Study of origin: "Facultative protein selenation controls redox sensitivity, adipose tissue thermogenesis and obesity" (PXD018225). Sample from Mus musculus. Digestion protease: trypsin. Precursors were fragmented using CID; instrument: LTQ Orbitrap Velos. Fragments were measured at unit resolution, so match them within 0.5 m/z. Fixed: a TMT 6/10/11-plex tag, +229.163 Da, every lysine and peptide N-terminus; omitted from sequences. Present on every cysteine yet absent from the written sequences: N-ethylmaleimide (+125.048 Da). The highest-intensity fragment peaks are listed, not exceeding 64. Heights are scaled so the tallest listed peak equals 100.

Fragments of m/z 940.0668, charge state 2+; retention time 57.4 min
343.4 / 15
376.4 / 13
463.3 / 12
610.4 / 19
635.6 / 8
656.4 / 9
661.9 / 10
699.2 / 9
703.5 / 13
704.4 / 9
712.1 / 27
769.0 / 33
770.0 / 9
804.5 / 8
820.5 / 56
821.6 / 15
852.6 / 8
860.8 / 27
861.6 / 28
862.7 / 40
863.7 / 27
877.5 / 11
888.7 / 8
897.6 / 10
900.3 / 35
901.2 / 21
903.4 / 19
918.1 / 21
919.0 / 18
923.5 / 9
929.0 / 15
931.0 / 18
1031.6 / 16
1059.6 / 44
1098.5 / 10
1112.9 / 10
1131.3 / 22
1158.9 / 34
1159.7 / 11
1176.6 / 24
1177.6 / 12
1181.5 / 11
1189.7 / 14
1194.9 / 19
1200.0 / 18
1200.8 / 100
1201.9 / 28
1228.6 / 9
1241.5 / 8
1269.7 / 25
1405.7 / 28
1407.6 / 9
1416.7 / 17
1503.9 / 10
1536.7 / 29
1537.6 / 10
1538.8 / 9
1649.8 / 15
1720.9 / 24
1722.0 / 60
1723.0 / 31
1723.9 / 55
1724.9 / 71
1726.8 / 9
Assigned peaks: 376.4 = y1 +K, 463.3 = y2 +S, 610.4 = y3 +F, 820.5 = y5 +PI, 1405.7 = y7 +CK, 703.5 = y7++, 1536.7 = y8 +M, 769.0 = y8++, 1059.6 = b4, 1269.7 = b6 +PI, 1416.7 = b7 +F, 1503.9 = b8 +S, 1031.6 = a4, 931.0 = precursor-H2O++, 821.6 = y5 isotope, 1537.6 = y8 isotope
Peptide matches:
  LMCKPIFSK (firm, 99%)
Mods: only the fixed ones | Chemical formula: C79[13C]12H150N15[15N]3O19S2 | Monoisotopic mass: 1878.1080 Da | Precursor error: +5.9 ppm | Explained intensity: 26% | Bond coverage: 6 of 8 | Stretches of unproven order: C3-K4, P5-I6